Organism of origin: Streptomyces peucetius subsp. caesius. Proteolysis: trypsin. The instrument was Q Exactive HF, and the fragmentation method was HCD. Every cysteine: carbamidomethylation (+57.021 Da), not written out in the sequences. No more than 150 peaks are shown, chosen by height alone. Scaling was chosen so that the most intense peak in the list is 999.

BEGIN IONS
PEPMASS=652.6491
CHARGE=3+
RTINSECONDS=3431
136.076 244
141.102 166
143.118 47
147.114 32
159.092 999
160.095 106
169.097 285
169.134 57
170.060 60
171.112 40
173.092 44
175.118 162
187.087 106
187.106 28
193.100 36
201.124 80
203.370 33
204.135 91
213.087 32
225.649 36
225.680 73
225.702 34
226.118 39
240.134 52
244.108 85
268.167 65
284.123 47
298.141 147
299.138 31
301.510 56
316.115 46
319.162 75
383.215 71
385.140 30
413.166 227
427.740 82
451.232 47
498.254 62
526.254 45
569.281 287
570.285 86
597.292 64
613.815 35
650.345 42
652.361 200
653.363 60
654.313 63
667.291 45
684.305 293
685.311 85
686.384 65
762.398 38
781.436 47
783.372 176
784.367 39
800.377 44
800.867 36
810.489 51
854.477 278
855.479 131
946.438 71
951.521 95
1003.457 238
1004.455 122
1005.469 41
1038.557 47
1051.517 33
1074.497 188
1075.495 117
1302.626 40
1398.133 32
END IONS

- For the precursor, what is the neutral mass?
  The neutral mass is 1954.925 Da, from (m/z − 1.00728) × 3.

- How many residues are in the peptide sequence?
  18 residues in total.

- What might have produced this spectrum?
  #1 LGWPAEDLAGYVDGEAHR (firm)

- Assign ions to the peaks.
  136.08 [immonium Y]; 141.10 [internal-PA-CO]; 143.12 [a2]; 159.09 [immonium W]; 160.10 [immonium W isotope]; 169.10 [internal-PA]; 171.11 [b2]; 175.12 [y1]; 244.11 [internal-GW]; 298.14 [internal-PAE]; 316.12 [internal-AED]; 383.22 [y3]; 413.17 [internal-PAED]; 526.25 [internal-PAEDL]; 569.28 [y5]; 570.29 [y5 isotope]; 597.29 [internal-PAEDLA]; 684.31 [y6]; 685.31 [y6 isotope]; 783.37 [y7]; 800.38 [y15^2]; 946.44 [y8]; 1003.46 [y9]; 1004.46 [y9 isotope]; 1074.50 [y10]; 1075.50 [y10 isotope]

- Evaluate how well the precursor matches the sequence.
  Error in ppm: +4.2 (calculated m/z 652.6464).

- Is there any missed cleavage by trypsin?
  It has none.